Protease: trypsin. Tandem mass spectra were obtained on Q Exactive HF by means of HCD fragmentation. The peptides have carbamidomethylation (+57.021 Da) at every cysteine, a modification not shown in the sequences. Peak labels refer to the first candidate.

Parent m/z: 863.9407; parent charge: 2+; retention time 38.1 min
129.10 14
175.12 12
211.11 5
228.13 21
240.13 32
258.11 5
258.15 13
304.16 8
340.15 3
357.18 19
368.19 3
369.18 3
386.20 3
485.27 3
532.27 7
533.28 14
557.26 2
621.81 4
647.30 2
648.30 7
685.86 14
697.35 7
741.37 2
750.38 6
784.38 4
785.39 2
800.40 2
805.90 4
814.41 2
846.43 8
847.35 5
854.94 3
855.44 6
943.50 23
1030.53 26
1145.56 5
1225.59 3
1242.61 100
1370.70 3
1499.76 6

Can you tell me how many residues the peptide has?
Length: 16 residues.

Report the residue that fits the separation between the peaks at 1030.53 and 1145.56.
It works out to 115.03, which fits aspartate (D) (residue mass 115.03).

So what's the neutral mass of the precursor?
1725.867 Da, found by subtracting 1.00728 from the m/z and multiplying the difference by 2.

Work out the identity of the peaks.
{"y(1)+ +R": 175.12, "y(9)+": 943.50, "y(10)+ +S": 1030.53, "y(11)+ +D": 1145.56, "y(12)+ +P": 1242.61, "y(12)++": 621.81, "y(13)+ +K": 1370.70, "y(13)++": 685.86, "y(14)+ +E": 1499.76, "y(14)++": 750.38, "y(15)++ +Q": 814.41, "b(2)+ +VQ": 228.13, "b(3)+ +E": 357.18, "b(4)+ +K": 485.27, "b(6)+ +PD": 697.35, "y(12)-NH3+": 1225.59, "y(14)-H2O++": 741.37, "y(15)-NH3++": 805.90, "b(2)-NH3+": 211.11, "b(3)-NH3+": 340.15, "precursor-H2O++": 854.94, "precursor-NH3++": 855.44, "EK-H2O internal": 240.13, "QE internal": 258.11, "EK internal": 258.15, "QEK-H2O internal": 368.19, "QEK internal": 386.20}

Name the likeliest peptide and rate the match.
{"VQEKPDSPGGSTQIQR": "99%"}

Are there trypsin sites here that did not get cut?
It has none.

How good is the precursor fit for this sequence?
The calculated value is m/z 863.9396, and the resulting error is +1.3 ppm.

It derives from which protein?
Unconventional myosin-IXb (MYO9B, Q13459), residues 1284 to 1299.